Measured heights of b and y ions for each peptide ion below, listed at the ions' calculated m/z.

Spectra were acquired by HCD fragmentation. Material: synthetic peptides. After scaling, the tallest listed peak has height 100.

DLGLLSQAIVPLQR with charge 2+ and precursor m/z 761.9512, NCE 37
175.119 16 y(1)
229.118 38 b(2)
286.140 100 b(3)
303.178 4 y(2)
399.224 27 b(4)
416.262 2 y(3)
512.308 6 b(5)
513.314 93 y(4)
599.340 1 b(6)
612.383 31 y(5)
725.467 27 y(6)
796.504 34 y(7)
798.436 3 b(8)
924.562 16 y(8)
1011.595 56 y(9)
1107.641 2 b(11)
1124.679 26 y(10)
1294.784 2 y(12)

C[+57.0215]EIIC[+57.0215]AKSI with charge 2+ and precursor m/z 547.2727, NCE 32
132.102 19 y(1)
219.134 19 y(2)
290.081 100 b(2)
347.229 27 y(3)
403.165 39 b(3)
418.266 11 y(4)
516.249 9 b(4)
578.297 33 y(5)
691.381 30 y(6)
804.465 19 y(7)

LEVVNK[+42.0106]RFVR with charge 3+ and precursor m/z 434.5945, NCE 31
175.119 9 y(1)
243.134 13 b(2)
374.235 1 y(5)^2
421.256 2 y(3)
431.256 8 y(6)^2
480.791 24 y(7)^2
530.325 100 y(8)^2
594.846 68 y(9)^2

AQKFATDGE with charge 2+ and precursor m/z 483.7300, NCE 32
148.060 87 y(1)
200.103 50 b(2)
205.082 73 y(2)
320.109 14 y(3)
421.157 8 y(4)
475.266 22 b(4)
492.194 15 y(5)
546.303 21 b(5)
639.262 14 y(6)
647.351 12 b(6)
762.378 10 b(7)
767.357 100 y(7)

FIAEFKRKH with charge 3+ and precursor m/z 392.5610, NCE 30
156.077 39 y(1)
261.160 6 b(2)
358.222 27 y(5)^2
422.743 10 y(6)^2
440.273 8 y(3)
458.262 100 y(7)^2
514.804 27 y(8)^2
568.368 9 y(4)
715.436 14 y(5)
844.479 6 y(6)
915.516 3 y(7)

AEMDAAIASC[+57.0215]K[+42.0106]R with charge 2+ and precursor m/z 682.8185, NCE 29
175.119 5 y(1)
201.087 27 b(2)
332.127 4 b(3)
345.224 2 y(2)
447.154 11 b(4)
505.255 9 y(3)
518.192 12 b(5)
589.229 18 b(6)
592.287 44 y(4)
663.324 100 y(5)
702.313 6 b(7)
773.350 1 b(8)
776.408 66 y(6)
847.445 53 y(7)
918.483 26 y(8)
1033.510 24 y(9)
1164.550 13 y(10)

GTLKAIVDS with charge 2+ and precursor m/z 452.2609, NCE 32
106.050 100 y(1)
159.076 16 b(2)
221.077 73 y(2)
400.255 11 b(4)
423.750 4 y(8)^2
471.293 56 b(5)
504.266 3 y(5)
584.377 71 b(6)
632.361 9 y(6)
683.445 19 b(7)
745.445 5 y(7)
798.472 11 b(8)

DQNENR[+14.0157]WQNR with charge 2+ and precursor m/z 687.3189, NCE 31
175.119 10 y(1)
244.093 11 b(2)
289.162 6 y(2)
358.136 2 b(3)
417.220 3 y(3)
444.233 24 y(6)^2
603.300 13 y(4)
629.805 100 y(9)^2
957.417 2 b(7)
1085.476 3 b(8)
1199.519 7 b(9)

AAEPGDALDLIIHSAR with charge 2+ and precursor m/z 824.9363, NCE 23
143.081 3 b(2)
272.124 3 b(3)
333.188 3 y(3)
470.247 6 y(4)
541.225 2 b(6)
583.331 6 y(5)
612.262 2 b(7)
689.378 100 y(13)^2
696.415 3 y(6)
725.346 2 b(8)
753.899 11 y(14)^2
789.418 1 y(15)^2
809.499 5 y(7)
840.373 3 b(9)
924.526 6 y(8)
953.457 2 b(10)
1037.610 4 y(9)
1066.542 3 b(11)
1108.647 4 y(10)
1179.626 2 b(12)
1316.684 2 b(13)
1377.749 8 y(13)